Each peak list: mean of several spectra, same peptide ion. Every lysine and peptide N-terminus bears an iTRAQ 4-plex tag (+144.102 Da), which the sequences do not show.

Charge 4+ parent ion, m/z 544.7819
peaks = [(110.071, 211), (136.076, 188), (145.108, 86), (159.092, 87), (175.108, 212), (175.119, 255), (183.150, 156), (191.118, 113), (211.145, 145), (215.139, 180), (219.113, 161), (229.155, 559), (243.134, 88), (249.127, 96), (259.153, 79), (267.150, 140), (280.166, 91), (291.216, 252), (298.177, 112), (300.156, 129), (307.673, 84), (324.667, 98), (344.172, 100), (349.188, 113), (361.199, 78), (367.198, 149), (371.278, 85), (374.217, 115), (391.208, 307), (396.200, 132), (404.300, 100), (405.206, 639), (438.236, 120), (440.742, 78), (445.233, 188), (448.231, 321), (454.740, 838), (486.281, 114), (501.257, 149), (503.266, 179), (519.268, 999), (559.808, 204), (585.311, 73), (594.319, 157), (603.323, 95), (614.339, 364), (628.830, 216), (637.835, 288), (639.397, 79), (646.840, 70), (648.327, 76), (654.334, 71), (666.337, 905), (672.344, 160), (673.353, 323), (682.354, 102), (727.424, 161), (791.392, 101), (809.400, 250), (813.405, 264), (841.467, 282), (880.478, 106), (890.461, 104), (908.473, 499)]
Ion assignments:
175.119  y1
361.199  y2
448.231  y3
519.268  y4
666.337  y5
813.405  y6
654.334  y18 3+
374.217  b3
585.311  b5
672.344  b6
809.400  b7
405.206  b7 2+
908.473  b8
454.740  b8 2+
503.266  b9 2+
559.808  b10 2+
603.323  b11 2+
646.840  b12 2+
682.354  b13 2+
344.172  y2-NH3
501.257  y4-H2O
648.327  y5-H2O
324.667  y5-H2O 2+
791.392  b7-H2O
396.200  b7-H2O 2+
890.461  b8-H2O
594.319  b11-H2O 2+
637.835  b12-H2O 2+
673.353  b13-H2O 2+
880.478  a8
183.150  PL-CO internal
191.118  AF-CO internal
211.145  PL internal
219.113  AF internal
280.166  PLS-H2O internal
298.177  PLS internal
110.071  imm H
159.092  imm W
145.108  intact tag
Ranking:
* ASAPNSHVPLSSAFFASWR (confident)
Molecular formula: C97[13C]3H146N27[15N]O27 | Calculated mass: 2175.0983 Da | Backbone bonds with an ion: 16 of 18 | Order not fixed by the main ion series: S2-A3, P4-N5

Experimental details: The sample was obtained from Plasmodium falciparum. Fragmentation: HCD.